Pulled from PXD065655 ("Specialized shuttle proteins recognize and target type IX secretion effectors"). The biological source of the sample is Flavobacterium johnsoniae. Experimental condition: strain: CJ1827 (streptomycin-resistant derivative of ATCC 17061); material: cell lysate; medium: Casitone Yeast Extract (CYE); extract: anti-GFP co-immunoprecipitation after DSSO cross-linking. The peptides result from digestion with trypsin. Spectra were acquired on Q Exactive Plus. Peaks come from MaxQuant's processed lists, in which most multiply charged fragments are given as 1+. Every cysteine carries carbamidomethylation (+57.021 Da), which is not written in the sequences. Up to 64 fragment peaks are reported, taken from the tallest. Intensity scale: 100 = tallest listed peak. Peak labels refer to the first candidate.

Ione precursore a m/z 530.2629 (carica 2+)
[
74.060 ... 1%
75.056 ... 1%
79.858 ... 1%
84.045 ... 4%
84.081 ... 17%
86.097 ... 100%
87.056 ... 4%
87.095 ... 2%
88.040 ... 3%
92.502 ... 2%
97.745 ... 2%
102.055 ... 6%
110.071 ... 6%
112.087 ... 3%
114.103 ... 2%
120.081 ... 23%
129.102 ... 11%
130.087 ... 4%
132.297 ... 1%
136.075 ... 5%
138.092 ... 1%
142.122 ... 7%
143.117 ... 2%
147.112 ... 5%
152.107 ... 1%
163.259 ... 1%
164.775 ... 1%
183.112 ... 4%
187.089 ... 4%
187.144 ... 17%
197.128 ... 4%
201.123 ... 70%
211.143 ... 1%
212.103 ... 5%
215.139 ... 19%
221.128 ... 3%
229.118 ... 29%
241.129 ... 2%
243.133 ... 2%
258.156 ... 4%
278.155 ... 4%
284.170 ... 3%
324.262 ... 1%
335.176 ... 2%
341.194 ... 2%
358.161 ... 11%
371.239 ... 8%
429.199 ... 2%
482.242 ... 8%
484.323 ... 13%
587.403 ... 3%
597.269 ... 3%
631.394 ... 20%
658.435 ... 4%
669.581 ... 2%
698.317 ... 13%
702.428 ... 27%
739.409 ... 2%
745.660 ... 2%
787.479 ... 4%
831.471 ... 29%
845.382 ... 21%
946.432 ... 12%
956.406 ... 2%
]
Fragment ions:
ion	m/z
y1	147.112
y2	278.155
y3	335.176
y4	482.242
y5	597.269
y6	698.317
y7	845.382
y8	946.432
b2	215.139
y1-H2O	129.102
y1-NH3	130.087
b2-H2O	197.128
a2	187.144
imm T	74.060
imm K-NH3	84.081
imm L/I	86.097
imm D	88.040
imm F	120.081
Candidates, best first: {"ITFTDFGMK": "99%"}
Precursor neutral mass: 1058.511 Da